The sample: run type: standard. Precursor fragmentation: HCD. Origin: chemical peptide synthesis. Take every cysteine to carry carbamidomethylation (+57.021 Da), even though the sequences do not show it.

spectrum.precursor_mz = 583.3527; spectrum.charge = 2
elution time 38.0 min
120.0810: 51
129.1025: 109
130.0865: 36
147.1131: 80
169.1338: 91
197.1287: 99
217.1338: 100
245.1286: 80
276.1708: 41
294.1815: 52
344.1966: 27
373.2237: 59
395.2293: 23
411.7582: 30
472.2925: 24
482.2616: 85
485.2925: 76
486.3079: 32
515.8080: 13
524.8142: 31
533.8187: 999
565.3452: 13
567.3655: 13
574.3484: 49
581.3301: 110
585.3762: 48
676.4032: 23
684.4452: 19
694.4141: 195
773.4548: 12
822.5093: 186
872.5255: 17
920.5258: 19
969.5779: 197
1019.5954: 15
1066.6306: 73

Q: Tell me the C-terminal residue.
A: That is lysine (K).

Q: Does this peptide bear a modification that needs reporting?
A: No, none.

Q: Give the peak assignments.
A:
m/z 147.11: y(1)
m/z 294.18: y(2)
m/z 395.23: y(3)
m/z 482.26: y(4)
m/z 581.33: y(5)
m/z 694.41: y(6)
m/z 822.51: y(7)
m/z 411.76: y(7)^2
m/z 969.58: y(8)
m/z 485.29: y(8)^2
m/z 1066.63: y(9)
m/z 533.82: y(9)^2
m/z 197.13: b(2)
m/z 344.20: b(3)
m/z 472.29: b(4)
m/z 585.38: b(5)
m/z 684.45: b(6)
m/z 872.53: b(8)
m/z 1019.60: b(9)
m/z 129.10: y(1)-H2O
m/z 130.09: y(1)-NH3
m/z 276.17: y(2)-H2O
m/z 676.40: y(6)-H2O
m/z 524.81: y(9)-H2O^2
m/z 567.37: b(5)-H2O
m/z 169.13: a(2)
m/z 574.35: prec-H2O^2
m/z 217.13: internal PF-CO
m/z 245.13: internal PF
m/z 373.22: internal PFK
m/z 486.31: internal PFKL
m/z 120.08: imm(F)

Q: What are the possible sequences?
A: VPFKLVSTFK (confidence 0.99)

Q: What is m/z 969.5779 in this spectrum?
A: For m/z 969.5779, the assignment is y(8): the last 8 residues (FKLVSTFK), charge 1+.